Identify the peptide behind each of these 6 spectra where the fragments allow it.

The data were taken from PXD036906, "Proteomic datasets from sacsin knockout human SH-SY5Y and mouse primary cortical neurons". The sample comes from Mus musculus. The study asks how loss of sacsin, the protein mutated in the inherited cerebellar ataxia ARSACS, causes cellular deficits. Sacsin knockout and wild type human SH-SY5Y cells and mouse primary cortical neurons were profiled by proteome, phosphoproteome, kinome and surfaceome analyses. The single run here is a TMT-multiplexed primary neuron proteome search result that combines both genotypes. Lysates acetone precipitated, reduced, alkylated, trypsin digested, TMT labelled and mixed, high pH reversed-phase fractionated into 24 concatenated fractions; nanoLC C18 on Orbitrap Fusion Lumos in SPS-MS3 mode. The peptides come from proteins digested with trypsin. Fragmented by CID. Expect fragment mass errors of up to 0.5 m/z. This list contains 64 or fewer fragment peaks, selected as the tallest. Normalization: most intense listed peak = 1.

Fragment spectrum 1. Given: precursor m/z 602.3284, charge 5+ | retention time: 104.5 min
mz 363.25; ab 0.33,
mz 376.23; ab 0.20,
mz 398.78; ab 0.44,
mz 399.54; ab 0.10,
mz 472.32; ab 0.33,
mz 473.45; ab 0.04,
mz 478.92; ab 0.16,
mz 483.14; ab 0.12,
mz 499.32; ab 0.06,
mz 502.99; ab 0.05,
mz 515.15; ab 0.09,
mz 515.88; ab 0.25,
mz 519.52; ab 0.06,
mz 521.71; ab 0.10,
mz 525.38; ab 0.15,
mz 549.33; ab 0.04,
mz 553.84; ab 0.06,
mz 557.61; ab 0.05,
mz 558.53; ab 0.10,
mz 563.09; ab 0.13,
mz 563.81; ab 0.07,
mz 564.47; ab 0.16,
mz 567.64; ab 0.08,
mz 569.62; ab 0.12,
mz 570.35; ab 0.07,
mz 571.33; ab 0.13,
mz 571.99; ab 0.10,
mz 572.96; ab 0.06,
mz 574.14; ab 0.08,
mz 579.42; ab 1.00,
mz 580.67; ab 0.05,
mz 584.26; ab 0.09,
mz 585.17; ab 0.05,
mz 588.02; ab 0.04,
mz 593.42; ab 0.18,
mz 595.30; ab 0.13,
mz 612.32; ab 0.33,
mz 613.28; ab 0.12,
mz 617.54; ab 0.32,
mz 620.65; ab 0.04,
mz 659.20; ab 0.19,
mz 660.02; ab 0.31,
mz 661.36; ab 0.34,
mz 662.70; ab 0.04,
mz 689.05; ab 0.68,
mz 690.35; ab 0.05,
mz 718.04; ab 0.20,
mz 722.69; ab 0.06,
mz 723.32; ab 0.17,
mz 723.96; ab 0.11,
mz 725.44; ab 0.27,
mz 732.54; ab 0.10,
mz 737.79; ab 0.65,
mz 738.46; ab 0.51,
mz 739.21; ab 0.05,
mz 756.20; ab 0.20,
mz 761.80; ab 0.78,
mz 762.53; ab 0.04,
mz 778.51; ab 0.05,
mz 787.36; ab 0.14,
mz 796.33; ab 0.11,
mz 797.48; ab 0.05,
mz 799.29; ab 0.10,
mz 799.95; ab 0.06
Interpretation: [+229.1629]-GLVLIAFSQYLQQC[+57.0215]PFDEH[+57.0215]VK[+229.1629]
How sure: fair, 65%
Not ruled out: [+229.1629]-GLVLIAFSQYLQQC[+57.0215]PFDE[+57.0215]HVK[+229.1629] [speculative, 5%]
The doubt is over which residue is modified.
Ions assigned, assuming the first: 376.23 y1; 499.32 b3; 579.42 y7++; 612.32 b4; 613.28 b4 M+1; 617.54 y12+++; 661.36 b10++; 689.05 y14+++; 718.04 b11++; 725.44 b5; 761.80 y16+++; 787.36 y10++; 796.33 b6; 797.48 b6 M+1

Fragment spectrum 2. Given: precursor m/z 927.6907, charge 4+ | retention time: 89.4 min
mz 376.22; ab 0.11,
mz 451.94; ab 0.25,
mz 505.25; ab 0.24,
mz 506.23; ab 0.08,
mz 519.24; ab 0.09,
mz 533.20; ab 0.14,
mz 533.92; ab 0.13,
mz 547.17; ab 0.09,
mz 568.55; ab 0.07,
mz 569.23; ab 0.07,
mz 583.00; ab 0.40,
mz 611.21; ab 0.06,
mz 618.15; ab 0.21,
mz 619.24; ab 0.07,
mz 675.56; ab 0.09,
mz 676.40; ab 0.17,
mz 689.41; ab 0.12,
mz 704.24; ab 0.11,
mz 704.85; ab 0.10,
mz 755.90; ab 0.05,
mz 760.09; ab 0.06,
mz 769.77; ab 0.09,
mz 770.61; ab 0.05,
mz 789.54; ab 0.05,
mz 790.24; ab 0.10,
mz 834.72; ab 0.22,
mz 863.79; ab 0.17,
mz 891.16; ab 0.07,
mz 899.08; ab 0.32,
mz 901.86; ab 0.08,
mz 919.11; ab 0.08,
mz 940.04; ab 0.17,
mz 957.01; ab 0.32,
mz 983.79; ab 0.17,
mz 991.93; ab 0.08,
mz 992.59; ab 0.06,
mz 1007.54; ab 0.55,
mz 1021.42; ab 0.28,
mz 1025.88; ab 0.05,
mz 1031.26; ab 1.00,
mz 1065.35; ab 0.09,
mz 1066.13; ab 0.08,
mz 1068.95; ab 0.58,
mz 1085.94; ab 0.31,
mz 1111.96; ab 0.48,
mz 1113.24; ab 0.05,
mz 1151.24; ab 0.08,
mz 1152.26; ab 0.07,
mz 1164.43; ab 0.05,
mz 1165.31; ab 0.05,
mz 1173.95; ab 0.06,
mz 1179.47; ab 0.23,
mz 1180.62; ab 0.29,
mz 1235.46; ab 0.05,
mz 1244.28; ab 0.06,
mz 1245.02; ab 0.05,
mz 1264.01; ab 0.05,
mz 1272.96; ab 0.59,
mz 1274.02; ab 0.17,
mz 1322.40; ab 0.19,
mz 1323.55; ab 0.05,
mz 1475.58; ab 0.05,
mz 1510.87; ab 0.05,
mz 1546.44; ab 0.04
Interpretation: [+229.1629]-AFVHW[+31.9898]YVGEGMEEGEFSEAREDMAALEK[+229.1629]
How sure: good, 85%
PTMs: a TMT 6/10/11-plex tag on the N-terminus, dioxidation on W5 and a TMT 6/10/11-plex tag on K28 | Backbone bonds with an ion: 17 of 27 | Residues the ladder does not order: A1-V3, H4-W5, G14-E15, S17-D22, M23-A24
Ions assigned: 376.22 y1; 451.94 b5++; 505.25 y2; 506.23 y2 M+1; 519.24 a3; 533.20 b6++; 547.17 b3; 583.00 b7++; 611.21 b8++; 618.15 y3; 619.24 y3 M+1; 689.41 y4; 704.24 b10++; 769.77 b11++; 790.24 y12++; 834.72 b12++; 899.08 b13++; 940.04 b22+++; 991.93 b15++; 1007.54 b24+++; 1021.42 y16++; 1031.26 b25+++; 1065.35 b6 or b16++; 1068.95 b26+++; 1085.94 y17++; 1111.96 b27+++; 1151.24 y18++; 1179.47 y19++; 1244.28 y20++; 1272.96 y21++; 1322.40 y22++

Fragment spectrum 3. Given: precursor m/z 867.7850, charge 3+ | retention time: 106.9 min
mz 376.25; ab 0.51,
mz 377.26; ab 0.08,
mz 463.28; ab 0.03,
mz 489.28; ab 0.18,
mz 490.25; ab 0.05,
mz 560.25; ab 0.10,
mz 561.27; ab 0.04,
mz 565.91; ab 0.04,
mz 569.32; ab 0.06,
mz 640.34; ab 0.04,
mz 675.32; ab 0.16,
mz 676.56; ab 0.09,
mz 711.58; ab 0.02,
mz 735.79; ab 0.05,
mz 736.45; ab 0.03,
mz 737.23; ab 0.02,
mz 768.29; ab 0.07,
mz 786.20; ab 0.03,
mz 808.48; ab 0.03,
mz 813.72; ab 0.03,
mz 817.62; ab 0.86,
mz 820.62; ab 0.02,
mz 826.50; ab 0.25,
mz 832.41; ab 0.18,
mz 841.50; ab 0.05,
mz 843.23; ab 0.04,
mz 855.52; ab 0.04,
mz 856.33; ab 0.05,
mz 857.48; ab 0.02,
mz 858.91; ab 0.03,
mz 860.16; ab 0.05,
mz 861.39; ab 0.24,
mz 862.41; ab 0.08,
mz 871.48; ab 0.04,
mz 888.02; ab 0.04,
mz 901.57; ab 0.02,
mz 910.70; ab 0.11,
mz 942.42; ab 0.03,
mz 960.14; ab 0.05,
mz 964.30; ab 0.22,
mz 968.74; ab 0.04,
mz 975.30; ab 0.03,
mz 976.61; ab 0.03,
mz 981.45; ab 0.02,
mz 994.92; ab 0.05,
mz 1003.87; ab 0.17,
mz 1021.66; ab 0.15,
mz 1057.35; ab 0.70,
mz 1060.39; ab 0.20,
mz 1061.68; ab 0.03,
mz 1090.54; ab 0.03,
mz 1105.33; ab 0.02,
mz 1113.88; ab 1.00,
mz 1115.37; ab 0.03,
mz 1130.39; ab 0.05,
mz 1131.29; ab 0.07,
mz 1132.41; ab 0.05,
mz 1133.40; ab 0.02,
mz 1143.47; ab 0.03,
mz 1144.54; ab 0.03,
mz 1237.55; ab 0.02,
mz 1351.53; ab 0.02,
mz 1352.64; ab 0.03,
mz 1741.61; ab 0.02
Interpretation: not identified

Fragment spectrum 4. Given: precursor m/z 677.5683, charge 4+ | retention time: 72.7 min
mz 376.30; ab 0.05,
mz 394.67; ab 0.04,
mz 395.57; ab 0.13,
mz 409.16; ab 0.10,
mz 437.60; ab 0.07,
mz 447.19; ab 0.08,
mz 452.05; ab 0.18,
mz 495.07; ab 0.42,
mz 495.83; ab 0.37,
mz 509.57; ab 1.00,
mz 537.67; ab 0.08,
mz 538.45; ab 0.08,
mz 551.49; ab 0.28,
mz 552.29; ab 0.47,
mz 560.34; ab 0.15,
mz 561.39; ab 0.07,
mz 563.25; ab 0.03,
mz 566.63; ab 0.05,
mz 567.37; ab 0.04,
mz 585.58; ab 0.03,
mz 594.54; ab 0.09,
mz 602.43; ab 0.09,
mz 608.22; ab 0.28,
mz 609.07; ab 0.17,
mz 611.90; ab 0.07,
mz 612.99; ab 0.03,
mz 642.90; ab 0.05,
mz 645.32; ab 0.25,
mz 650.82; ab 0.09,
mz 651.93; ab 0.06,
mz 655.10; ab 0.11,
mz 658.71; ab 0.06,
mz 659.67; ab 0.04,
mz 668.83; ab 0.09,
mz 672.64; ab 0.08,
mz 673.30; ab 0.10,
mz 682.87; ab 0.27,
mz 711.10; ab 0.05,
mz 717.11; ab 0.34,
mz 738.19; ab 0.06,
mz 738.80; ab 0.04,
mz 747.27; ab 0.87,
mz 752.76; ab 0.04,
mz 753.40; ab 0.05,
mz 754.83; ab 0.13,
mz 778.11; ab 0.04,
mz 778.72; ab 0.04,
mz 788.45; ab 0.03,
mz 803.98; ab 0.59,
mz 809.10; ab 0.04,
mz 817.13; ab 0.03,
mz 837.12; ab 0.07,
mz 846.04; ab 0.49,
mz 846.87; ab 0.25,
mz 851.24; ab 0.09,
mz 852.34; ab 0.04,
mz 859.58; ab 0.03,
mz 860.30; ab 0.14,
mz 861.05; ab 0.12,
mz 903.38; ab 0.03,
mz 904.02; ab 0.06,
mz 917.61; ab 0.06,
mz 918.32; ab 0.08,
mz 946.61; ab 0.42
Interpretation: no peptide assigned

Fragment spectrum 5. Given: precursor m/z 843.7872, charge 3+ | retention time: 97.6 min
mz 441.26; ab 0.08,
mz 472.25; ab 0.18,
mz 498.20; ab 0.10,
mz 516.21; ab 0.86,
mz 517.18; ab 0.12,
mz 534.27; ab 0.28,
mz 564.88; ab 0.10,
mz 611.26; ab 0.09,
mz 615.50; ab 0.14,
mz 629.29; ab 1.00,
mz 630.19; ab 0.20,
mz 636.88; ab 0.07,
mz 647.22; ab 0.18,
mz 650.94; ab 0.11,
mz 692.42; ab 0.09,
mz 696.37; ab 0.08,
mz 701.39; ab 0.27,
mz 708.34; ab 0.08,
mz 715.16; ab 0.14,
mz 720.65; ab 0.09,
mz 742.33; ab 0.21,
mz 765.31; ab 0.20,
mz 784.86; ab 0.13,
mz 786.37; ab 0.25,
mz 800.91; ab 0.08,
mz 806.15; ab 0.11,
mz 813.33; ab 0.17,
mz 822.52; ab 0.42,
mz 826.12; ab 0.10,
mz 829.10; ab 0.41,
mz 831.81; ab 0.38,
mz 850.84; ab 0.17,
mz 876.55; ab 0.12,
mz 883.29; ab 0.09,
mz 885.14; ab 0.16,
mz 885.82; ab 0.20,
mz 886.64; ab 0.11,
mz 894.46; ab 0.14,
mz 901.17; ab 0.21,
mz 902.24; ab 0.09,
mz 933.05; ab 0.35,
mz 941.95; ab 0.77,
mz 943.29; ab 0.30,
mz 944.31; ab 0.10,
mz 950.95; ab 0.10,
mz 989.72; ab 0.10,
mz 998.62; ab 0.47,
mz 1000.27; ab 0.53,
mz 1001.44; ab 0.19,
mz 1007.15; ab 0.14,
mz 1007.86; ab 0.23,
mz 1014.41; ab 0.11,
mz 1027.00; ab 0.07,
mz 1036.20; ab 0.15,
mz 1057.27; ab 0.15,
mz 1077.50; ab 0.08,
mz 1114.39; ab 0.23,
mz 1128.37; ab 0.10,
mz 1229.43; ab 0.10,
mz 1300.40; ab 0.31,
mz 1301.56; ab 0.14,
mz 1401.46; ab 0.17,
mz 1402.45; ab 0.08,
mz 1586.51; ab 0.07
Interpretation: not identified

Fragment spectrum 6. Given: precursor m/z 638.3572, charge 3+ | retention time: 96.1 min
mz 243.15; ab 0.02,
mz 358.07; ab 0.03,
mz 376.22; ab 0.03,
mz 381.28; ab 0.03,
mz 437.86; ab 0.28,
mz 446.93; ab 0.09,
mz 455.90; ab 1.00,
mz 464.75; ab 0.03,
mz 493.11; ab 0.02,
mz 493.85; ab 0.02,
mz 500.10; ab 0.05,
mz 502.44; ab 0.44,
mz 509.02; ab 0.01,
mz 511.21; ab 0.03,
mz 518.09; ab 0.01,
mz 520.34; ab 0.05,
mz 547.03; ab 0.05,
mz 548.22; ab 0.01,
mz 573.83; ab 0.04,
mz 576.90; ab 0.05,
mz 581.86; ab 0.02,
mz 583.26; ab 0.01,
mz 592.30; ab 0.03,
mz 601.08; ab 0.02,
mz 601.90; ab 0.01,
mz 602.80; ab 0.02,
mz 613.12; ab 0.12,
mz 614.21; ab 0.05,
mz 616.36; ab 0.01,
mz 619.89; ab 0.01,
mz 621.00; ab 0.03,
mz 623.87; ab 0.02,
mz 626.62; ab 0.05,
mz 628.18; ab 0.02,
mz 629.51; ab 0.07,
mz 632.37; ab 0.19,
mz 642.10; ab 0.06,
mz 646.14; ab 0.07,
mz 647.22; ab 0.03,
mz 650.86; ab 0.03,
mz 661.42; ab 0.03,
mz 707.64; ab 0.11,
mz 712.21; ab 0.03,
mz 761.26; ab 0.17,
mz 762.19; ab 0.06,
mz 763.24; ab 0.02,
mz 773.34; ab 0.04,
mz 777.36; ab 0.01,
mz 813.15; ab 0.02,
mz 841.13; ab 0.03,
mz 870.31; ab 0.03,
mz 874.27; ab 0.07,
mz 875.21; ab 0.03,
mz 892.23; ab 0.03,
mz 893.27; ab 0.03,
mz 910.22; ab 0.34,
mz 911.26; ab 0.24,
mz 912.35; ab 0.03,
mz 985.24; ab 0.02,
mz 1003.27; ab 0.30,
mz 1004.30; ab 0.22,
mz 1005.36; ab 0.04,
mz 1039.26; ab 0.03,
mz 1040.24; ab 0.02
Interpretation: [+229.1629]-AVFVDLEPTVID[-18.0106]EVR
How sure: tentative, 60%
Not ruled out: [+229.1629]-AVFVDLEPTVIDE[-18.0106]VR [speculative, 25%]
The doubt is over which residue is modified.
Ions assigned, assuming the first: 437.86 b6++; 446.93 y8-NH3++ or y8-H2O++; 455.90 y8++; 500.10 y4; 502.44 b7++; 547.03 b3; 548.22 b3 M+1; 601.08 b9++; 613.12 y5; 614.21 y5 M+1; 632.37 p-H2O+++; 646.14 b4; 647.22 b4 M+1; 707.64 b11++; 712.21 y6; 761.26 b5; 762.19 b5 M+1; 874.27 b6; 875.21 b6 M+1; 892.23 y8-H2O; 910.22 y8; 911.26 y8 M+1; 1003.27 b7; 1004.30 b7 M+1; 1039.26 y9; 1040.24 y9 M+1